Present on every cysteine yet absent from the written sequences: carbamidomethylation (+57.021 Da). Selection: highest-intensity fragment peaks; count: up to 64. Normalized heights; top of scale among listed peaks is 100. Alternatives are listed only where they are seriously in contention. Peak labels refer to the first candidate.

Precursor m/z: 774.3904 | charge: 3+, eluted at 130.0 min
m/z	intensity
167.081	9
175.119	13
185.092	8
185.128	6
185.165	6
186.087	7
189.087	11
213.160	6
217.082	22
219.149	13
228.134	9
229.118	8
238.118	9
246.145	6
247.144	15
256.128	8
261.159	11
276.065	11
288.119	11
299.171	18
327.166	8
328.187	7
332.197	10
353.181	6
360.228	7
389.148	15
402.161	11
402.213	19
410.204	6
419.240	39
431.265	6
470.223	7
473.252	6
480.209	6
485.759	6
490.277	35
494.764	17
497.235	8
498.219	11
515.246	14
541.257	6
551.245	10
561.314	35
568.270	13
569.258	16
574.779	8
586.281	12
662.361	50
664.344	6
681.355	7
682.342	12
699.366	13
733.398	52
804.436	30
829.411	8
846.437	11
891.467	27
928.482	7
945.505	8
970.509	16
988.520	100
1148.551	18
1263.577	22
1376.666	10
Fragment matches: 167.081 (internal-PS-H2O) | 175.119 (y1) | 185.092 (internal-PS) | 185.128 (internal-LA) | 185.165 (internal-VL-CO) | 186.087 (internal-AN) | 189.087 (a2) | 213.160 (internal-VL) | 217.082 (b2) | 219.149 (internal-FV-CO) | 228.134 (internal-NL) | 229.118 (internal-LD) | 238.118 (internal-PSA-H2O) | 247.144 (internal-FV) | 256.128 (internal-PSA) | 261.159 (internal-LF) | 276.065 (internal-DC) | 288.119 (b3) | 299.171 (internal-ANL) | 327.166 (internal-PSAA) | 328.187 (internal-VLD) | 332.197 (internal-ALF) | 360.228 (internal-LFV) | 389.148 (internal-LDC) | 402.161 (b4) | 402.213 (y3-NH3) | 419.240 (y3) | 431.265 (internal-ALFV) | 473.252 (y4-NH3) | 485.759 (y10-H2O(2+)) | 490.277 (y4) | 494.764 (y10(2+)) | 497.235 (b5-H2O) | 498.219 (b5-NH3) | 515.246 (b5) | 561.314 (y5) | 568.270 (b6-H2O) | 569.258 (b6-NH3) | 574.779 (y11(2+)) | 586.281 (b6) | 662.361 (y6) | 681.355 (b7-H2O) | 682.342 (b7-NH3) | 699.366 (b7) | 733.398 (y7) | 804.436 (y8) | 829.411 (b8-NH3) | 846.437 (b8) | 891.467 (y9) | 928.482 (b9-NH3) | 945.505 (b9) | 970.509 (y10-H2O) | 988.520 (y10) | 1148.551 (y11) | 1263.577 (y12) | 1376.666 (y13)
Interpretation: SEANLALFVLDCPSAATAAPFR
Estimated probability: 99%
Formula: C103H161N27O32S; Calculated mass: 2320.1522 Da; Mass error: -1.2 ppm; Backbone bonds with an ion: 19 of 21; Protein match: Uncharacterized protein (SPO1412a, V5UZ14); Location: 74-95; Species: Ruegeria pomeroyi; Observed mass: 2320.149 Da

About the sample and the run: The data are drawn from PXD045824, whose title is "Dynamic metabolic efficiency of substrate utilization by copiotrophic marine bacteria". The study's record names Alteromonas macleodii and Ruegeria pomeroyi DSS-3. Conditions of this sample: strain: DSS-3; material: cells; medium: acetate. The sample was digested using trypsin. Measurements were performed with Orbitrap Fusion as the instrument.